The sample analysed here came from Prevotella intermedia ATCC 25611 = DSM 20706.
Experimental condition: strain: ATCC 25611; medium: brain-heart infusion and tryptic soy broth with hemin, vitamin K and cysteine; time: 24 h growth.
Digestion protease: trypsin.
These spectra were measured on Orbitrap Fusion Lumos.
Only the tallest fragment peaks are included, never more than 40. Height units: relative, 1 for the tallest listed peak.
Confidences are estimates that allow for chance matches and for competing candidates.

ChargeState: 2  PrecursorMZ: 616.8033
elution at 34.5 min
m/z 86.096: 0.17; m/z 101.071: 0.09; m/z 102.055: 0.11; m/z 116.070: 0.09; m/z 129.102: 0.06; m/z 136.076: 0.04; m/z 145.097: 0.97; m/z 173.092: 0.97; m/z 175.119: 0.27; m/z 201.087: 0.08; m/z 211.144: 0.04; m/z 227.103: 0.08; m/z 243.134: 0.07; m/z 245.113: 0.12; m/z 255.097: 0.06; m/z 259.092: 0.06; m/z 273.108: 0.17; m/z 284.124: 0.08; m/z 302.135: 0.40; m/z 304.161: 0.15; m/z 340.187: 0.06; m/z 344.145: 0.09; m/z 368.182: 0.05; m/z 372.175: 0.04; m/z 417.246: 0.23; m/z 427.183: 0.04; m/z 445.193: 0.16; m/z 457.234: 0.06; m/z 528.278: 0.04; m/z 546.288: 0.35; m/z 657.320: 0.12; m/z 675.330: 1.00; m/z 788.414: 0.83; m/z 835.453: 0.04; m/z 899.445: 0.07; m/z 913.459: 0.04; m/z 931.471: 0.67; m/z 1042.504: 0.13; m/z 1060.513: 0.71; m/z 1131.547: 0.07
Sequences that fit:
1. TAEE(me)IEELER | 90%
Elemental formula: C51H85N13O22 | Monoisotopic mass: 1231.5932 Da | Mass error: -0.9 ppm | Cleavages seen: 9 of 9 | Order not fixed by the main ion series: none
Annotated peaks: 86.10 (Imm-L/I) | 102.06 (Imm-E) | 145.10 (a2) | 173.09 (b2) | 175.12 (y1) | 201.09 (AE internal) | 243.13 (IE internal) | 245.11 (EE(me)-CO internal) | 255.10 (EE(me)-H2O internal) | 259.09 (EE internal) | 273.11 (EE(me) internal) | 284.12 (b3-H2O) | 302.14 (b3) | 304.16 (y2) | 344.15 (AEE(me) internal) | 372.18 (IEE internal) | 417.25 (y3) | 427.18 (b4-H2O) | 445.19 (b4) | 457.23 (y7-H2O++) | 528.28 (y4-H2O) | 546.29 (y4) | 657.32 (y5-H2O) | 675.33 (y5) | 788.41 (y6) | 913.46 (y7-H2O) | 931.47 (y7) | 1042.50 (y8-H2O) | 1060.51 (y8) | 1131.55 (y9)